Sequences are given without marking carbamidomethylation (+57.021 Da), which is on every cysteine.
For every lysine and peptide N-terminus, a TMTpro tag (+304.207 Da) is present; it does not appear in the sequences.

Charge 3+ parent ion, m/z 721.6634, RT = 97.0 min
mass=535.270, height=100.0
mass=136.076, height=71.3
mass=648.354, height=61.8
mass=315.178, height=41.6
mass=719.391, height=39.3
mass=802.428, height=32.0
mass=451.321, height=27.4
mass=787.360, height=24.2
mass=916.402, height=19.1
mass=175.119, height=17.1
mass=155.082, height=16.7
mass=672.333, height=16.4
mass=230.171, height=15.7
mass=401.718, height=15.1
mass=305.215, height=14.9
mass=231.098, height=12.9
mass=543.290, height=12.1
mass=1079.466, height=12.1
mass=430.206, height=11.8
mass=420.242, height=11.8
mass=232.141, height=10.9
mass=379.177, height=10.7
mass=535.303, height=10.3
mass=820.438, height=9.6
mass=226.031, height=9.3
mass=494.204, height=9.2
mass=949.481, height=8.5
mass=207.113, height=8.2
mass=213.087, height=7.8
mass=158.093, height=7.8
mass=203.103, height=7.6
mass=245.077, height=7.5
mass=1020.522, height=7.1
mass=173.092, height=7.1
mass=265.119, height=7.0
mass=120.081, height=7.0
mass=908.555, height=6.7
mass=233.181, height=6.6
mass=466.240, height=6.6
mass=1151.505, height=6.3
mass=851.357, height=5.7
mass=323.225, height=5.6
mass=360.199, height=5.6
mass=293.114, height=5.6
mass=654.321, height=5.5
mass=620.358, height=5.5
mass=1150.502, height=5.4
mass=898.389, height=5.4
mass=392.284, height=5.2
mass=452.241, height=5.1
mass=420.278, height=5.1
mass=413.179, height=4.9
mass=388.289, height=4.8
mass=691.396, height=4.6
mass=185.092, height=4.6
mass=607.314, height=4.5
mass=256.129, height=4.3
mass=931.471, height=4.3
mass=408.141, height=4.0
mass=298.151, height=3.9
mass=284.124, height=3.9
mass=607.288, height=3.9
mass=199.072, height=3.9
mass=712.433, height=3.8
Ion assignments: 175.12 (y1), 232.14 (y2), 379.18 (y3), 494.20 (y4), 607.29 (y5), 851.36 (y7), 420.24 (b1), 535.27 (b2), 648.35 (b3), 719.39 (b4), 820.44 (b5), 949.48 (b6), 1020.52 (b7), 158.09 (y1-17), 315.18 (y3-64), 430.21 (y4-64), 543.29 (y5-64), 672.33 (y6-64), 787.36 (y7-64), 916.40 (y8-64), 1079.47 (y9-64), 1150.50 (y10-64), 802.43 (b5-18), 931.47 (b6-18), 620.36 (a3), 691.40 (a4), 155.08 (AT-18 internal), 173.09 (AT internal), 203.10 (TE-28 internal), 213.09 (TE-18 internal), 231.10 (TE internal), 245.08 (ED internal), 265.12 (YE-28 internal), 293.11 (YE internal), 408.14 (YED internal), 136.08 (immonium Y), 305.22 (tag ion), 1151.51 (y10-64 isotope)
First choice: DDIATEAYEDELDM[Oxidation]GR
ID confidence: 99%
Theoretical neutral mass: 2161.9646 Da
Mass error: +1.7 ppm
Backbone bonds with an ion: 13 of 15
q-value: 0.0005
Order not shown by the fragments: Y8-E9, D10-E11

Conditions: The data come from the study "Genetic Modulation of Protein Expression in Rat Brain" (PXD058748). The sample derives from Rattus norvegicus. Sample details: material: whole brain. The digesting enzyme was trypsin. Peptides were fragmented with HCD and the spectra were recorded on Orbitrap Fusion.